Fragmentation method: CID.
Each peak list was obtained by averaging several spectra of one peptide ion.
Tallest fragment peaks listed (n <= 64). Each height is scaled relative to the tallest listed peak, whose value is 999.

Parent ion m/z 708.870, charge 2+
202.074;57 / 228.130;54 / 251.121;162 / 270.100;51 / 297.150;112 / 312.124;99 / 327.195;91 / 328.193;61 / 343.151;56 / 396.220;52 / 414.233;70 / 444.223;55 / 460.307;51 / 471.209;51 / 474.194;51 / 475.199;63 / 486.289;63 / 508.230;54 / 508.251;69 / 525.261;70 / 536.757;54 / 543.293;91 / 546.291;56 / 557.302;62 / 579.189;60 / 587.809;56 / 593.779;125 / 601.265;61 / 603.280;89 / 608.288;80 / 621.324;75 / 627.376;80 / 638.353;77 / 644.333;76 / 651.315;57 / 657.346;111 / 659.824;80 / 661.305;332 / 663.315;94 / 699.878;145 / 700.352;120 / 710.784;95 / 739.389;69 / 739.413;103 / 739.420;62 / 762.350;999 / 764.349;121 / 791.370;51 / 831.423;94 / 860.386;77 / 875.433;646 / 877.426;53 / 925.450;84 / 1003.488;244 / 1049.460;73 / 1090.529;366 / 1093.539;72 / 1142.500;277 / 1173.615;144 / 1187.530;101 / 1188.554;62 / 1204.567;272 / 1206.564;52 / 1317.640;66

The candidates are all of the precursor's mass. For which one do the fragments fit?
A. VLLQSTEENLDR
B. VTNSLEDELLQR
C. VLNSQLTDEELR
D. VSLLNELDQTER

The answer is VLNSQLTDEELR, option C. The counts of b and y ions that match are 2 for A, 2 for B, 10 for C and 1 for D.

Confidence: 99%
Fragment assignments: internal-LN 228.130; b3+ 327.195; b4-H2O+ 396.220; b4+ 414.233; b5-NH3+ 525.261; y9-H2O++ 536.757; y4+ 546.291; y10-H2O++ 593.779; b6-NH3+ 638.353; y5+ 661.305; parent-NH3++ 700.352; b7-NH3+ 739.389; y6+ 762.350; y7+ 875.433; y8+ 1003.488; y9+ 1090.529; y10-NH3+ 1187.530; y10+ 1204.567; y11+ 1317.640